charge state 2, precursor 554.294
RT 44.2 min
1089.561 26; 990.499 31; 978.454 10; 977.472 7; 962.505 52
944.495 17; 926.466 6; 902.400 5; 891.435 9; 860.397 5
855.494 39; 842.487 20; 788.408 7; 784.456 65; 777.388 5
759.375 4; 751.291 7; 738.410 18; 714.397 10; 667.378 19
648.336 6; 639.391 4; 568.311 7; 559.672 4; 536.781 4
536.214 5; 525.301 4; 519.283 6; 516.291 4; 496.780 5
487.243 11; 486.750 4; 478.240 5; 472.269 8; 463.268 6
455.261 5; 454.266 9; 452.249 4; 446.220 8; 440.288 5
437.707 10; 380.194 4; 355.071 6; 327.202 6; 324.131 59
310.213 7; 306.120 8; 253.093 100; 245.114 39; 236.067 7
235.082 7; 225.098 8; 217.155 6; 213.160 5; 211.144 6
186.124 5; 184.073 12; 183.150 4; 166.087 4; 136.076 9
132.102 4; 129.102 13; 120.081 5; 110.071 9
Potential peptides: {"DHAPDKLNVV": "99%"}
Calculated monoisotopic mass: 1106.5720 Da
Cleavages seen: 7 of 9
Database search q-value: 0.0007
Protein match: Alpha-parvin (PARVA, Q9NVD7)
Position in protein: 255-264
Measured neutral mass: 1106.573 Da
Stretches of unproven order: P4-D5, K6-L7
Ions assigned:
ion	m/z
imm(H)	110.07
y2+	217.16
a2+	225.10
b2-H2O+	235.08
b2+	253.09
b3-H2O+	306.12
b3+	324.13
LNV internal	327.20
b7-H2O++	380.19
b8-NH3++	437.71
b8++	446.22
PDKL internal	454.27
b9-H2O++	486.75
b9-NH3++	487.24
y9++	496.78
b5+	536.21
PDKLN internal	568.31
PDKLNV internal	667.38
b7-H2O+	759.38
b7+	777.39
y7+	784.46
y8+	855.49
b8+	891.44
a9+	962.51
b9+	990.50

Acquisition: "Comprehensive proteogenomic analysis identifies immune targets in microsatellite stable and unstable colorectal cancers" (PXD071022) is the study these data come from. Organism(s): Homo sapiens. The sample: material: primary tumor tissue (colon); clinical group: colorectal adenocarcinoma; extract: HLA class I peptides (W6/32 immunoprecipitation). The spectra come from peptides that were not subjected to protease digestion. The mass spectrometer used for acquisition was Orbitrap Ascend.